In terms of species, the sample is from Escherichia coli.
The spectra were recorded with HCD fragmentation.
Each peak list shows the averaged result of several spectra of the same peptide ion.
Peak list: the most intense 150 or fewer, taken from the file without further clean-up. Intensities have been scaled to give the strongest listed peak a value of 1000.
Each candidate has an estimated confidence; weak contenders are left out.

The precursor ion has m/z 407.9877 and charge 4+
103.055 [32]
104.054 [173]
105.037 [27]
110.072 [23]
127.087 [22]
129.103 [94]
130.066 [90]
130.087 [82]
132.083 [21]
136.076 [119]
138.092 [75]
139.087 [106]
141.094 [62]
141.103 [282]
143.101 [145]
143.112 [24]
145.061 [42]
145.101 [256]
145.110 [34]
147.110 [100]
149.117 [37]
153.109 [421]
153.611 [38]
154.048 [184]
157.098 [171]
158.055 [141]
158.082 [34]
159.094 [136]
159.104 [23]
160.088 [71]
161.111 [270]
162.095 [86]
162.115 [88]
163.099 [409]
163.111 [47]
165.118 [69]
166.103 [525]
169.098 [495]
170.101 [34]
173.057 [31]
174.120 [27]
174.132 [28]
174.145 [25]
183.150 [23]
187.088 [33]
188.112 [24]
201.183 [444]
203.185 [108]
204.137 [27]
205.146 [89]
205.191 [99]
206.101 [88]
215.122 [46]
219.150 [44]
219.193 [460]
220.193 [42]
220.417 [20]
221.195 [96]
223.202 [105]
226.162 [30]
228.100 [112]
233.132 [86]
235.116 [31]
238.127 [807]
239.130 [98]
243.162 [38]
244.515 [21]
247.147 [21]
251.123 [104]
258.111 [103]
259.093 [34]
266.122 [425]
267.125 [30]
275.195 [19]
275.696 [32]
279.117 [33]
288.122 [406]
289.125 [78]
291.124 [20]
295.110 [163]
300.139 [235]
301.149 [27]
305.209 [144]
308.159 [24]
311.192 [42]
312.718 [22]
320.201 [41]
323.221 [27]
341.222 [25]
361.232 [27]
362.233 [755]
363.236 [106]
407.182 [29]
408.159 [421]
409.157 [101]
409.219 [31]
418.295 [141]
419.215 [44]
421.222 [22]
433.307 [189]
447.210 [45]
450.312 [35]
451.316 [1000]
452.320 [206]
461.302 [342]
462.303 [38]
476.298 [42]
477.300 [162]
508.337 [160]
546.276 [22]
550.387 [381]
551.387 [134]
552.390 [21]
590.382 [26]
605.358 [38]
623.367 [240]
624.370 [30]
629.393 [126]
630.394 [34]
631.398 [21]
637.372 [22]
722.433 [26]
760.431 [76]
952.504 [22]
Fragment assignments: 451.316 y1, 226.162 y1(2+), 508.337 y2, 623.367 y3, 722.433 y4, 362.233 b1, 461.302 b2, 629.393 b4, 760.431 b5, 605.358 y3-H2O, 433.307 a2, 300.139 internal-PAM, 447.210 internal-PAMF, 546.276 internal-PAMFV, 104.054 Imm-M, 305.209 whole tag, 363.236 b1 isotope, 452.320 y1 isotope, 462.303 b2 isotope, 624.370 y3 isotope, 630.394 b4 isotope, 631.398 b4 2nd isotope
Sequence: [iTRAQ8plex]-GVPAMFVN[Deamidated]GK[iTRAQ8plex] (0.99)
PTMs: an iTRAQ 8-plex tag on the N-terminus, deamidation on N8 and an iTRAQ 8-plex tag on K10 | Elemental formula: C60[13C]14H121N17[15N]2O19S | Matched intensity: 26% | Source protein: Thiol:disulfide interchange protein DsbA (dsbA, P0AEG4) | Position in protein: 168-177 | Order taken from the database: P3-A4